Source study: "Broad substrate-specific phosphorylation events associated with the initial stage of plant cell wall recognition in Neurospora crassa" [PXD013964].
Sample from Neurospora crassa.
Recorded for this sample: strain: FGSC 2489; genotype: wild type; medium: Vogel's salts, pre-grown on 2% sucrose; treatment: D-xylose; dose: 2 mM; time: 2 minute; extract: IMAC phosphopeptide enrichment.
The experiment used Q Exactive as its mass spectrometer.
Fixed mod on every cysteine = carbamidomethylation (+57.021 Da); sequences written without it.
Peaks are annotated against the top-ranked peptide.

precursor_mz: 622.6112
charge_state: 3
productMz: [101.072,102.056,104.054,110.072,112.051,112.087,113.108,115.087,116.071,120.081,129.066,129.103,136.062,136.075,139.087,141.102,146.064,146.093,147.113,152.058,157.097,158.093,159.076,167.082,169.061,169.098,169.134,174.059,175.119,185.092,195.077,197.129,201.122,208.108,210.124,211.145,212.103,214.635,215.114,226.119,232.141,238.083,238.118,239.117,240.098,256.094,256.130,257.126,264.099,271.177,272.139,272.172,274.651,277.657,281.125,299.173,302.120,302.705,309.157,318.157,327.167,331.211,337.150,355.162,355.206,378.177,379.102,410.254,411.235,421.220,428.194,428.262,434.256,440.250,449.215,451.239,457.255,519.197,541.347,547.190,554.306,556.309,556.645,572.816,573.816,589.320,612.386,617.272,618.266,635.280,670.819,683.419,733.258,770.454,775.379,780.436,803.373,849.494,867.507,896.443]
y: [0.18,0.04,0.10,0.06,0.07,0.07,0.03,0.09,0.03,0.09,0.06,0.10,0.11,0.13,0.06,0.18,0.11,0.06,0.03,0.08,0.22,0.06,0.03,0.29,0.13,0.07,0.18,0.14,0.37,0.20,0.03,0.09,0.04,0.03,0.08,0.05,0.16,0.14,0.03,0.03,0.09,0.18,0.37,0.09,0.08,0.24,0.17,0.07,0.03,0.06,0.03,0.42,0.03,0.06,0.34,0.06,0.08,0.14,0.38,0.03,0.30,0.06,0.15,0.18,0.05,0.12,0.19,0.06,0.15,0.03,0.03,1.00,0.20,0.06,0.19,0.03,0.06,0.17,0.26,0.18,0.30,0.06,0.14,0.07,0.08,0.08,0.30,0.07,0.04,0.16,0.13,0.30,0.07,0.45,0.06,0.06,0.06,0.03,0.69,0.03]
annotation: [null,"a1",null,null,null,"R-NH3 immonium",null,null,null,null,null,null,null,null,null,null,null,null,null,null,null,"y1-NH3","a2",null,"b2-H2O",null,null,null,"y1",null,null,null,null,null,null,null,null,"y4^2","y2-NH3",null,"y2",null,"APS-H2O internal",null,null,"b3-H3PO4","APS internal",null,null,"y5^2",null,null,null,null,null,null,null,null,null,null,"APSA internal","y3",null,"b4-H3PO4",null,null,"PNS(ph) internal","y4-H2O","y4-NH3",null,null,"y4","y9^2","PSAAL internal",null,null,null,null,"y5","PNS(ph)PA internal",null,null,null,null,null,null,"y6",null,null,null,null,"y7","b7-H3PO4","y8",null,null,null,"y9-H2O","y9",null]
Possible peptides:
* EGS(ph)VPNS(ph)PAPSAALPVGR, probability 99%
Modified residues: phosphorylation on S3 and phosphorylation on S7
Theoretical neutral mass: 1864.8122 Da
Precursor mass error: -0.2 ppm
Intensity explained: 46%
Cleavages seen: 9 of 17
Measured neutral mass: 1864.812 Da
Order not fixed by the main ion series: E1-A9